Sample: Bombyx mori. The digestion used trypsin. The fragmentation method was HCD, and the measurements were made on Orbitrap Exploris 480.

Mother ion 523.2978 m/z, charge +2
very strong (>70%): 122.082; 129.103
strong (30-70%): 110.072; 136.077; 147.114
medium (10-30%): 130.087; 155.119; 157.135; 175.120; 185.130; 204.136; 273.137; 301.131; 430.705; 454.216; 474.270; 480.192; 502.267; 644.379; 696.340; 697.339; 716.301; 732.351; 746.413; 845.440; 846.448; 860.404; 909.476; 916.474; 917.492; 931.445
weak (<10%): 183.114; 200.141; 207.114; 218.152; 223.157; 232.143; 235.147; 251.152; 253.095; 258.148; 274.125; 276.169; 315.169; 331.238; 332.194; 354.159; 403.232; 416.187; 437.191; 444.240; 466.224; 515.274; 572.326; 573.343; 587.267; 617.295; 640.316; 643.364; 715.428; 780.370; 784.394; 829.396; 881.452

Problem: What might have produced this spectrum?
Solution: KAMAAVAAQGK 0.99

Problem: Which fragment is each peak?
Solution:
- y1-H2O, 129.103
- y1, 147.114
- y10, 917.492
- y9, 846.448
- y1-NH3, 130.087
- y2, 204.136
- y7, 644.379
- y5, 474.270
- b2-NH3, 183.114
- b2, 200.141
- y4, 403.232
- y6, 573.343
- y3, 332.194
- y3-NH3, 315.169
- internal AMA, 274.125
- b6, 572.326
- b7, 643.364

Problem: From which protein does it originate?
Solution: Phosphoglycerate mutase (PGLYM, Q3S2I9), residues 243 to 253.

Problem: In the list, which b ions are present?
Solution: b2, b6 and b7.